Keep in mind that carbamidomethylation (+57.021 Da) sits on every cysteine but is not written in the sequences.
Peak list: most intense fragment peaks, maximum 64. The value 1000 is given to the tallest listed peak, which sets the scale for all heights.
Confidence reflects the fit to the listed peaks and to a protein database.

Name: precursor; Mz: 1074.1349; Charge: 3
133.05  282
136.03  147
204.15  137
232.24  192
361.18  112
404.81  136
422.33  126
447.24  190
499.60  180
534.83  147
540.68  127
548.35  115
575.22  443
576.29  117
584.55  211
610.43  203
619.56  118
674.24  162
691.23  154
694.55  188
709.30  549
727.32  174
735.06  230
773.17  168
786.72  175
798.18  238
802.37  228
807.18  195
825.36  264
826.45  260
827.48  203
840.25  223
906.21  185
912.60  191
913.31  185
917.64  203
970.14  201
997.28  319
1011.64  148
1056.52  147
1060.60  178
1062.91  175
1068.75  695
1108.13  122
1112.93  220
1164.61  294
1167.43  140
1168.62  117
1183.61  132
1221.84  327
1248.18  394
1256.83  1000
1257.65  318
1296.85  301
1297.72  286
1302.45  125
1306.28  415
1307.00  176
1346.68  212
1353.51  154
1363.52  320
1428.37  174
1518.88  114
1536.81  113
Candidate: TSCFNVANNNCDGLNGWEVAGDHIQSGAGR
Estimated confidence: probable
Modified residues: only the fixed ones | Elemental formula: C131H198N44O48S2 | Backbone bonds with an ion: 14 of 29 | Source protein: Uncharacterized protein isoform X1 (elapor2a, A0AB32T786) | Species: Danio rerio | Order taken from the database: T1-S2, C3-F4, A7-C11, G13-W17, G21-D22, H23-I24, S26-A28, G29-R30
Marked peaks:
133.05  282 <?>
136.03  147 <?>
204.15  137 <?>
232.24  192 <y2>
361.18  112 <?>
404.81  136 <?>
422.33  126 <?>
447.24  190 <y5>
499.60  180 <?>
534.83  147 <y11(2+)>
540.68  127 <?>
548.35  115 <?>
575.22  443 <y6>
576.29  117 <y6 isotope>
584.55  211 <y12(2+)>
610.43  203 <b5>
619.56  118 <?>
674.24  162 <?>
691.23  154 <b6-H2O>
694.55  188 <?>
709.30  549 <b6>
727.32  174 <?>
735.06  230 <?>
773.17  168 <?>
786.72  175 <?>
798.18  238 <?>
802.37  228 <?>
807.18  195 <?>
825.36  264 <y8>
826.45  260 <?>
827.48  203 <?>
840.25  223 <?>
906.21  185 <?>
912.60  191 <y18(2+)>
913.31  185 <?>
917.64  203 <?>
970.14  201 <y19(2+)>
997.28  319 <y10>
1011.64  148 <y28(3+)>
1056.52  147 <?>
1060.60  178 <?>
1062.91  175 <?>
1068.75  695 <?>
1108.13  122 <?>
1112.93  220 <b20(2+)>
1164.61  294 <?>
1167.43  140 <y12>
1168.62  117 <y12 isotope>
1183.61  132 <?>
1221.84  327 <?>
1248.18  394 <?>
1256.83  1000 <y24(2+)>
1257.65  318 <?>
1296.85  301 <y13>
1297.72  286 <y13 isotope>
1302.45  125 <?>
1306.28  415 <y25(2+)>
1307.00  176 <?>
1346.68  212 <?>
1353.51  154 <?>
1363.52  320 <y26(2+)>
1428.37  174 <?>
1518.88  114 <?>
1536.81  113 <?>

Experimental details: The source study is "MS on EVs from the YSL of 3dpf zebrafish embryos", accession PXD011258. In terms of species, the sample is from Danio rerio. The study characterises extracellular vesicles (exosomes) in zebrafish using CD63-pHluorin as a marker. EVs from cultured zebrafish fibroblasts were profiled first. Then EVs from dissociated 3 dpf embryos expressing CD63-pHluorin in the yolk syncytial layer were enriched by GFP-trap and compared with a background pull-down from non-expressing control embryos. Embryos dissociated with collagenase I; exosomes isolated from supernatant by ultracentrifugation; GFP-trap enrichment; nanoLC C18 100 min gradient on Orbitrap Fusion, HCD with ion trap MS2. Enzyme used for proteolysis: trypsin. Recorded with HCD fragmentation (instrument: LTQ Orbitrap). Fragment tolerance: 0.5 m/z.